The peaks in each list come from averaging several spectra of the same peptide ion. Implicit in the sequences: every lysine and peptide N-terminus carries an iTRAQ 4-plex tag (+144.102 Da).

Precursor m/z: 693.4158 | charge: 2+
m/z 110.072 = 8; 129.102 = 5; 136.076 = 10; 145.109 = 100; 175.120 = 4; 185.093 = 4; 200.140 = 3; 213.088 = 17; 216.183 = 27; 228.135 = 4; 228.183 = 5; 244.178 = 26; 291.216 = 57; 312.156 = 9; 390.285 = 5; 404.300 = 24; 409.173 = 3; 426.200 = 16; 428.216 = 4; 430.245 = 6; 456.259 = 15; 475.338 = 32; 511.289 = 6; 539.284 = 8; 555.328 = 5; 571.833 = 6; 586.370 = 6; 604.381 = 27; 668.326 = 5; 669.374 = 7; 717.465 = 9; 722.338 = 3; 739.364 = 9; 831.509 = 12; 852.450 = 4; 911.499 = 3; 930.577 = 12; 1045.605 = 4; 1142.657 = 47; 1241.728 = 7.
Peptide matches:
1. VPDVNIEAIK | almost certain, 99%
Formula: C57[13C]6H108N14[15N]2O18
Share of listed intensity explained: 87%
Interpreted peaks:
- 291.22: y1
- 404.30: y2
- 475.34: y3
- 604.38: y4
- 717.47: y5
- 831.51: y6
- 930.58: y7
- 1045.61: y8
- 1142.66: y9
- 571.83: y9^2+
- 244.18: b1
- 456.26: b3
- 555.33: b4
- 669.37: b5
- 911.50: b7
- 586.37: y4-H2O
- 216.18: a1
- 185.09: internal PD-CO
- 200.14: internal NI-CO
- 213.09: internal PD
- 228.14: internal NI
- 312.16: internal PDV
- 426.20: internal PDVN
- 428.22: internal NIEA
- 539.28: internal PDVNI
- 668.33: internal PDVNIE
- 145.11: tag ion

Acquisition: Species of origin: Plasmodium falciparum. Frag. method: HCD.